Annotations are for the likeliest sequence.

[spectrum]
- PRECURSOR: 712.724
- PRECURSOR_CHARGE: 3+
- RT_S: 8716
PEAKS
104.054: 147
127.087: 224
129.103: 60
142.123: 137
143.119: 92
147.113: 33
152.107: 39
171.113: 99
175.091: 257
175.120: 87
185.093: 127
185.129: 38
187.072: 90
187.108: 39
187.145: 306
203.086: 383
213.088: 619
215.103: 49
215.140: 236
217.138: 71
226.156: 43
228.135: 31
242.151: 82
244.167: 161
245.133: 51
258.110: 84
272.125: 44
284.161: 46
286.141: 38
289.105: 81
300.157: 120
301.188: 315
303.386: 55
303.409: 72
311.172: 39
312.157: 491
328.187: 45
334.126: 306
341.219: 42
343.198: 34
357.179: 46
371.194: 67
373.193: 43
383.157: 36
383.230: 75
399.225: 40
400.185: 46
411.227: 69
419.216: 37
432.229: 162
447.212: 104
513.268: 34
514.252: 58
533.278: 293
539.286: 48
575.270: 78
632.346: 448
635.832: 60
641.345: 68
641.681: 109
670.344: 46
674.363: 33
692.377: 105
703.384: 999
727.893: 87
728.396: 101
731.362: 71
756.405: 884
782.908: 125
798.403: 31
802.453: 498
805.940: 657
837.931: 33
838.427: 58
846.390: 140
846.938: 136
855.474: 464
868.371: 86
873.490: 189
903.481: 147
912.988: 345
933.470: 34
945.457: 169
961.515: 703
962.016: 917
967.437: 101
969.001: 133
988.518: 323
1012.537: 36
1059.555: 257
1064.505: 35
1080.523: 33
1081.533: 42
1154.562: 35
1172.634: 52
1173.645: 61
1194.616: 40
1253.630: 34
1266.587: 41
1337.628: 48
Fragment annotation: 175.120: y1 +R | 635.832: y10^2 | 692.377: y11^2 +I | 727.893: y12^2 +A | 756.405: y13^2 +G | 805.940: y14^2 +V | 855.474: y15^2 +V | 912.988: y16^2 +D | 961.515: y17^2 +P | 641.345: y17^3 | 215.140: b2 +IT | 513.268: y8-H2O^2 | 1154.562: y9-NH3 | 1253.630: y10-NH3 | 187.145: a2 | 228.135: int(VGA) | 242.151: int(GAI) | 312.157: int(PDV) | 341.219: int(IVQ) | 357.179: int(VQE) | 371.194: int(DVVG) | 411.227: int(PDVV) | 539.286: int(PDVVGA) | 641.681: y17^3 isotope | 728.396: y12^2 isotope | 962.016: y17^2 isotope
Match: ITPDVVGAIVQEATTYFRR (99%)
Calculated mass: 2135.1375 Da
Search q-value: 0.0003
Organism: Drosophila melanogaster

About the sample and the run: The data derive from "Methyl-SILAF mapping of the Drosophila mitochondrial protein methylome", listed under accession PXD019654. organism=Drosophila melanogaster. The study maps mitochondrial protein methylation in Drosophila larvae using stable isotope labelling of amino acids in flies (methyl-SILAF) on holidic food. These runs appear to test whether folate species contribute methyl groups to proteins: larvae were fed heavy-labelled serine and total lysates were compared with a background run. The proteins were cleaved with trypsin. These are HCD spectra.